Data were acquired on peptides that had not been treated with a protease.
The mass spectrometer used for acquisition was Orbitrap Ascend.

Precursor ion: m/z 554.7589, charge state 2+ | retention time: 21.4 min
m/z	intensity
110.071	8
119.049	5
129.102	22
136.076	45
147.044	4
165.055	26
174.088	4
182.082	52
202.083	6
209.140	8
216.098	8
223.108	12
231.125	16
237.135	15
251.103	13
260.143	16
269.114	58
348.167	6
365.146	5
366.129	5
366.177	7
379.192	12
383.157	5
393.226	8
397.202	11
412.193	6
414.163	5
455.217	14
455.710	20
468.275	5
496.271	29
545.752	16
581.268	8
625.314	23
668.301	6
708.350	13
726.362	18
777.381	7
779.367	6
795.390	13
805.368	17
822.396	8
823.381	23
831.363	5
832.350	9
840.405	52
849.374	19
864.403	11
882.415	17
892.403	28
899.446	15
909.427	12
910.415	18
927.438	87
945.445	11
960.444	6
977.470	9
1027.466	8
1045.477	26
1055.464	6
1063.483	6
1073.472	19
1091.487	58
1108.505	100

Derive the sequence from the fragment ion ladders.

Precursor record: m/z 554.7589 | charge 2+ | neutral mass 1107.503 Da.

y ions read from the C-terminal end; the starting point is water plus a proton (19.018):
y1 182.082: +163.064 = Y
y2 269.114: +87.032 = S
y3 383.157: +114.043 = N
y? 849.374: +466.217 = a gap, left open
y? 977.470: +128.096 = K
Beyond the last y ion, up to the whole peptide (MH+): 131.04 = M

Here is the b series, read from the N-terminus and starting from a proton (1.007):
b2 260.143: +259.136 = tentatively K + M, order unknown
b3 397.202: +137.059 = H
b4 496.271: +99.069 = V
b5 625.314: +129.043 = E
b6 726.362: +101.048 = T
b7 840.405: +114.043 = N
b8 927.438: +87.033 = S
End of the b ladder to MH+ - H2O: 163.06 = Y

Record: peptide MKHVETNSY, matched; mass 1107.502 Da, calculated.

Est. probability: 0.99
Fragment annotation: 110.07 (imm. H); 136.08 (imm. Y); 174.09 (internal-NS-CO); 182.08 (y1); 202.08 (internal-NS); 209.14 (internal-HV-CO); 216.10 (internal-TN); 237.14 (internal-HV); 251.10 (y2-H2O); 260.14 (b2); 269.11 (y2); 348.17 (internal-HVE-H2O); 365.15 (y3-H2O); 366.13 (y3-NH3); 366.18 (internal-HVE); 379.19 (b3-H2O); 383.16 (y3); 397.20 (b3); 412.19 (b7-NH3++); 455.22 (b8-H2O++); 455.71 (b8-NH3++); 468.28 (a4); 496.27 (b4); 545.75 (precursor-H2O++); 625.31 (b5); 708.35 (b6-H2O); 726.36 (b6); 822.40 (b7-H2O); 823.38 (b7-NH3); 831.36 (y7-H2O); 832.35 (y7-NH3); 840.41 (b7); 849.37 (y7); 899.45 (a8); 909.43 (b8-H2O); 910.42 (b8-NH3); 927.44 (b8); 960.44 (y8-NH3); 977.47 (y8); 1108.51 (precursor)